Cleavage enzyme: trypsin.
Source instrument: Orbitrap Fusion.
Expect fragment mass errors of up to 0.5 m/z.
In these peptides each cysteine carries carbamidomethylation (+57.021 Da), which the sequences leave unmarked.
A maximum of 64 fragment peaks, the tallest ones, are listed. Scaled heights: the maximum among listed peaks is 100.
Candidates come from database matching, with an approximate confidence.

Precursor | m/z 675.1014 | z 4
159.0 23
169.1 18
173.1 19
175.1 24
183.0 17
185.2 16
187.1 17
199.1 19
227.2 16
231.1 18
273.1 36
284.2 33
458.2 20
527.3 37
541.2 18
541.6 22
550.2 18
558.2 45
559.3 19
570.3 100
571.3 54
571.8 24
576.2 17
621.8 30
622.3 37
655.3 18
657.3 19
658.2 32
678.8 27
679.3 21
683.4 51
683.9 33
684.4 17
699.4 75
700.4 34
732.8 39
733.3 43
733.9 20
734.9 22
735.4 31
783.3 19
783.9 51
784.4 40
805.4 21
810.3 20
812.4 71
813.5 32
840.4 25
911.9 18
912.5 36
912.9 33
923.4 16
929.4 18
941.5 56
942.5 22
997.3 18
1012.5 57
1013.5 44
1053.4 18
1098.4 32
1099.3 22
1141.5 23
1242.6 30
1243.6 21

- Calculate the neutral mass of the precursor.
  M = (m/z − 1.00728) × 4 = 2696.376 Da.

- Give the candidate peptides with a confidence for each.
  NWTTHNSSSTILLTEAEIEPLGKR
ID confidence: 0.99
Also possible: none

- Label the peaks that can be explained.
  y1+: 175.1
y5+: 570.3
y6+: 699.4
y7+: 812.4
y8+: 941.5
y9+: 1012.5
y10+: 1141.5
y11+: 1242.6
y11++: 621.8
y12++: 678.8
y13++: 735.4
y17++: 929.4
b9-H2O+: 997.3
a2+: 273.1
y20++ or b10-H2O+: 1098.4
imm(W): 159.0
y6+ 13C: 700.4
y7+ 13C: 813.5
y8+ 13C: 942.5
y9+ 13C: 1013.5
y11+ 13C: 1243.6